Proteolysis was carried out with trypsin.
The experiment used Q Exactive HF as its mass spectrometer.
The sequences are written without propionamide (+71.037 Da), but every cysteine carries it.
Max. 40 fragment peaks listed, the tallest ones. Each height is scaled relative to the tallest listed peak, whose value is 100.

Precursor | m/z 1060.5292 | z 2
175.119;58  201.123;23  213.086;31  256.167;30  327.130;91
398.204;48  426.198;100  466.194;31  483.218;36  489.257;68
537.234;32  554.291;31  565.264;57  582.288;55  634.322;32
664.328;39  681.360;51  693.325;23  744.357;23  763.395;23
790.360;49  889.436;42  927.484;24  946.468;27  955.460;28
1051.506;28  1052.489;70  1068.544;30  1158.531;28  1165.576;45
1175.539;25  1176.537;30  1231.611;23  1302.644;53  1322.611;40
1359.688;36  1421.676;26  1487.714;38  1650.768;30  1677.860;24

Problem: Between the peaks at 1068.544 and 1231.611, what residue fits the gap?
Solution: Gap 163.067: tyrosine (Y), residue mass 163.063.

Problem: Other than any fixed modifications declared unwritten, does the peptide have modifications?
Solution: Negative.

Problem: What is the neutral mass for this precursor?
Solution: 2119.044 Da [(m/z − 1.00728) × 2].

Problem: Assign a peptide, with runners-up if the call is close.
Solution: {"VEAGLYGQHLYVWDWQR": 0.90}

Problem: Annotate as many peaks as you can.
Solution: 1052.49 = y7; 489.26 = y3; 175.12 = y1; 1302.64 = y9; 790.36 = y5; 1165.58 = y8; 889.44 = y6; 1487.71 = y11; 1650.77 = y12; 1068.54 = b10; 1051.51 = prec-H2O++; 955.46 = b9; 946.47 = y15++; 1231.61 = b11; 201.12 = a2; 744.36 = y11++

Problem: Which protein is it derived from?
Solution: Methanethiol oxidase (SELENBP1, Q2KJ32), residues 219 to 235.

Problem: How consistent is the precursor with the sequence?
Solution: Compared with the calculated m/z (1060.5211), the error amounts to +7.7 ppm.

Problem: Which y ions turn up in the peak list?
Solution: y1, y3, y5, y6, y7, y8, y9, y11, y12 and y15.

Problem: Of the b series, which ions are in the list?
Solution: b9, b10 and b11.